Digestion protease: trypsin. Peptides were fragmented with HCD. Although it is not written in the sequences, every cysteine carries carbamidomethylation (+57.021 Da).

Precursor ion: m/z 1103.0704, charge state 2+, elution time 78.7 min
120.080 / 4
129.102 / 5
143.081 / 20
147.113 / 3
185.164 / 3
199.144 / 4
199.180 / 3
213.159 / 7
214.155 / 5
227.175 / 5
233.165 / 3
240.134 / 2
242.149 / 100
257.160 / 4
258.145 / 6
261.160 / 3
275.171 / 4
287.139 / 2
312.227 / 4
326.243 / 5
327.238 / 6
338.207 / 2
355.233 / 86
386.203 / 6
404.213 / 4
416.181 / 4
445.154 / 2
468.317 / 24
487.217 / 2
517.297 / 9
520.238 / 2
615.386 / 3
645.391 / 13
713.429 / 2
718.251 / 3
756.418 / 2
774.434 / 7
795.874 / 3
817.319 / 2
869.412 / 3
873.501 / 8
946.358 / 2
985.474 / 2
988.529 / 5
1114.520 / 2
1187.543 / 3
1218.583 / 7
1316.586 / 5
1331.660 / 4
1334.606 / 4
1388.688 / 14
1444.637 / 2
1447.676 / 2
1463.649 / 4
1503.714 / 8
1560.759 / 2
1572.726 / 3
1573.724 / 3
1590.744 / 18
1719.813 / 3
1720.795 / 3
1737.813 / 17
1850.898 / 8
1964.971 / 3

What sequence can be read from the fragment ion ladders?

Precursor m/z = 1103.0704, charge = 2+, neutral mass = 2204.126 Da.

The y ions, taken from the C-terminus, build up from water plus a proton (19.018):
y1 147.113: +128.095 = K
y2 275.171: +128.058 = Q
y3 404.213: +129.042 = E
y4 517.297: +113.084 = L/I
y5 645.391: +128.094 = K
y6 774.434: +129.043 = E
y7 873.501: +99.067 = V
y8 988.529: +115.028 = D
y10 1218.583: +230.054 = tentatively D + D
y11 1331.660: +113.077 = L/I
y12 1388.688: +57.028 = G
y13 1503.714: +115.026 = D
y14 1590.744: +87.030 = S
y15 1737.813: +147.069 = F
y16 1850.898: +113.085 = L/I
Beyond the last y ion, up to the whole peptide (MH+): 354.24 = residues not identified by this step

b ladder, read from the N-terminal end, beginning with a proton (1.007):
b(n) 143.081: +142.074 = tentatively A + A
b(n) 242.149: +99.068 = V
b(n) 355.233: +113.084 = L/I
b(n) 468.317: +113.084 = L/I
b(n) 615.386: +147.069 = F

From these steps alone: <gap 142.074>VLLFSDGL<gap 230.054>DVEKLEQK. Read L as L or I.

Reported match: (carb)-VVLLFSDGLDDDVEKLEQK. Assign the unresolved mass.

- (carb)-V: calculated 142.074, observed 142.074
- DD: calculated 230.054, observed 230.054
Its calculated mass is 2204.121 Da, and the precursor gives 2204.126.

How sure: near certain
Labelled peaks:
y1: 147.113
y2: 275.171
y3: 404.213
y4: 517.297
y5: 645.391
y6: 774.434
y7: 873.501
y8: 988.529
y10: 1218.583
y11: 1331.660
y12: 1388.688
y13: 1503.714
y14: 1590.744
y14^2: 795.874
y15: 1737.813
y15^2: 869.412
y16: 1850.898
b1: 143.081
b2: 242.149
b3: 355.233
b4: 468.317
b5: 615.386
y1-H2O: 129.102
y2-H2O: 257.160
y2-NH3: 258.145
y3-H2O: 386.203
y6-H2O: 756.418
y14-H2O: 1572.726
y14-NH3: 1573.724
y15-H2O: 1719.813
y15-NH3: 1720.795
a2: 214.155
a3: 327.238
int(VL-CO): 185.164
int(LL-CO): 199.180
int(VL): 213.159
int(LL): 227.175
int(LF-CO): 233.165
int(LF): 261.160
int(VLL): 326.243
int(DDDV): 445.154
imm. F: 120.080